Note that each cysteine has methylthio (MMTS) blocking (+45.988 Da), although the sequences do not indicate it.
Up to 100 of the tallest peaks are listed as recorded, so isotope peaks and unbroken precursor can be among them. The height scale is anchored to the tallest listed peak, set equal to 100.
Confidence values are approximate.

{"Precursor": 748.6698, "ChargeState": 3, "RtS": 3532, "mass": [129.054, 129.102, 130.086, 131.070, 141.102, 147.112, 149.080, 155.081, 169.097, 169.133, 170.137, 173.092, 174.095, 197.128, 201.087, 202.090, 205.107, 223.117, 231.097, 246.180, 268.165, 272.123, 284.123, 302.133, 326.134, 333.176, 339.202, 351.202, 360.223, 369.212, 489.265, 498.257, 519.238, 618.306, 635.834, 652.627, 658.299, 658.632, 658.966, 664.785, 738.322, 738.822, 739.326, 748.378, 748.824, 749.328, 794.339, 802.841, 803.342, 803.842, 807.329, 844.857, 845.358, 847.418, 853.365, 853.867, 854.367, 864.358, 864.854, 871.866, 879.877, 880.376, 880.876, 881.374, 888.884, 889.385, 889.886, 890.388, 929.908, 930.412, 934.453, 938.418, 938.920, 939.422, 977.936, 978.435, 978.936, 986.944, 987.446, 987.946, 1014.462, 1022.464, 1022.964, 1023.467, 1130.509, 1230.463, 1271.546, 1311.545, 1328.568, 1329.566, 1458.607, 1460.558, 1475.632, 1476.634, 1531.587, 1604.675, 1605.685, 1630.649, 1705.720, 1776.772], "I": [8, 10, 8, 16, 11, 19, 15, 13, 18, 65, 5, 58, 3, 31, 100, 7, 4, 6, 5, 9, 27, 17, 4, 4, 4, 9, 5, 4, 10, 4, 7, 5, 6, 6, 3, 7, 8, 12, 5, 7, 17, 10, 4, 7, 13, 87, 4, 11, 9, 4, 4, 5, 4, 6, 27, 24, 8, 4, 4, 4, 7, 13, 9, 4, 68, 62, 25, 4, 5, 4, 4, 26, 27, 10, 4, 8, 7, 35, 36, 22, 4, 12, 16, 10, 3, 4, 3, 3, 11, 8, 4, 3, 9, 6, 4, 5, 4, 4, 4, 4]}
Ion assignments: no assignments
Sequences that fit: no confident match

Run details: Species: Marchantia polymorpha. Proteolytic enzyme: trypsin. Fragmentation was carried out by HCD, with Orbitrap Exploris 480 as the instrument.